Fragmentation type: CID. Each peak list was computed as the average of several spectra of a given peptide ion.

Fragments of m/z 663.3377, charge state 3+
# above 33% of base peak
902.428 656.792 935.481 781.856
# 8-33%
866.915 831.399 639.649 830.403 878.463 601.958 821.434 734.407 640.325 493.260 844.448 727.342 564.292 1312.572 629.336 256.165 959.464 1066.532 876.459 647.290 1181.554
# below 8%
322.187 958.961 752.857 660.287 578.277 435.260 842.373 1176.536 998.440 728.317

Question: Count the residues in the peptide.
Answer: Peptide length = 17 residues.

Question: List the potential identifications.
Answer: AIAAVHLHESEEEHIFR
Estimated confidence: 0.99
Other candidates: none

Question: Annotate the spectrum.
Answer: y2 = 322.187, y3 = 435.260, y6 = 830.403, y7 = 959.464, y10 = 1312.572, y10++ = 656.792, y12++ = 781.856, y13++ = 831.399, y14++ = 866.915, y14+++ = 578.277, y15++ = 902.428, y15+++ = 601.958, y16++ = 958.961, y16+++ = 639.649, b3 = 256.165